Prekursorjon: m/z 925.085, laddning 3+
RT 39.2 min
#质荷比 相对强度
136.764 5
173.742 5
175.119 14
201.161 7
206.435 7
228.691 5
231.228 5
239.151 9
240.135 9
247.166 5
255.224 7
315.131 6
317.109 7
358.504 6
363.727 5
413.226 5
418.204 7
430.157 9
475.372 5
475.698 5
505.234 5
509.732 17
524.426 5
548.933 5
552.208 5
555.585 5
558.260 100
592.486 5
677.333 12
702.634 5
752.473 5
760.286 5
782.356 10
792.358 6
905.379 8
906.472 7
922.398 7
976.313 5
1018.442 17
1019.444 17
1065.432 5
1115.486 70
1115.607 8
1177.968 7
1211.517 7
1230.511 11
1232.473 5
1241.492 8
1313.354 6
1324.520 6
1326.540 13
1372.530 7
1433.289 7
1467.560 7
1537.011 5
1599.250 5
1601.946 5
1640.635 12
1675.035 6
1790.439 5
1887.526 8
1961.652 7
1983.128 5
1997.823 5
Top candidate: QKDGQELSNDLDAQDPPEDMKQDR with an M+1 precursor
Match probability: 90%
Modified residues: none; Protein: Shiftless antiviral inhibitor of ribosomal frameshifting protein (SHFL, Q9NUL5); Location: 52-75; Protein's organism: Homo sapiens; Measured neutral mass: 2772.233 Da (M+1 peak); Stretches of unproven order: Q1-D10, L11-P16, P17-E18, M20-K21, Q22-D23
Fragment assignments: 175.119 y1; 418.204 y3; 677.333 y5; 792.358 y6; 509.732 y8++; 1115.486 b10; 558.260 b10++; 239.151 b2-H2O; 240.135 b2-NH3; 782.356 b7-NH3; 315.131 int(GQE); 317.109 int(SND); 430.157 int(DGQE)

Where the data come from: Source organism: Homo sapiens. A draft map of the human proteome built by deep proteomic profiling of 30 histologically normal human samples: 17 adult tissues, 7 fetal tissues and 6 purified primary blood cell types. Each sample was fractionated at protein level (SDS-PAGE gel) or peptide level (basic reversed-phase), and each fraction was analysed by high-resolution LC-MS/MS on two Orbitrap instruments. Sample conditions: clinical group: histologically normal; time: adult; material: ovary; extract: basic reversed-phase peptide fractionation; method: basic reversed-phase fractionation, LTQ Orbitrap Elite; fraction: 11. For digestion, trypsin was used. The peptide ions were fragmented by HCD.